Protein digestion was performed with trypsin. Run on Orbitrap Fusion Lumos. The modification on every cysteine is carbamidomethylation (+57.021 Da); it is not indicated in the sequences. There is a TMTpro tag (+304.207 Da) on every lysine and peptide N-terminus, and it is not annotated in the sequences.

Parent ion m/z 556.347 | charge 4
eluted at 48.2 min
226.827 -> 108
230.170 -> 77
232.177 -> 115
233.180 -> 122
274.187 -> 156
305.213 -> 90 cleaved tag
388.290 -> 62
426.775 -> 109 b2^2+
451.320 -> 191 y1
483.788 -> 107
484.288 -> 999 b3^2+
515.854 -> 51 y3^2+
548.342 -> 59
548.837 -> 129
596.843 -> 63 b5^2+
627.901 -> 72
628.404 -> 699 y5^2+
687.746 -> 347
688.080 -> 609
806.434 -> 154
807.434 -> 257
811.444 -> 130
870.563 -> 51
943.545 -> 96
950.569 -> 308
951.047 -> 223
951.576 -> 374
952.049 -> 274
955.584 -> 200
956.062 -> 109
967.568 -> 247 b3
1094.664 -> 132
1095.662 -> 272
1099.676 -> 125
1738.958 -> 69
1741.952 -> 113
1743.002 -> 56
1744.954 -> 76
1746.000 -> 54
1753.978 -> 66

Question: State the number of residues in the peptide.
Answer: 8 residues.

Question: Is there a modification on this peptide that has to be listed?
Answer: No reportable modification.

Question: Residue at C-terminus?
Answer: Lysine, i.e. K.

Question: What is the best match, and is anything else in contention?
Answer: KDDPQFKK
Confidence: almost certain, 98%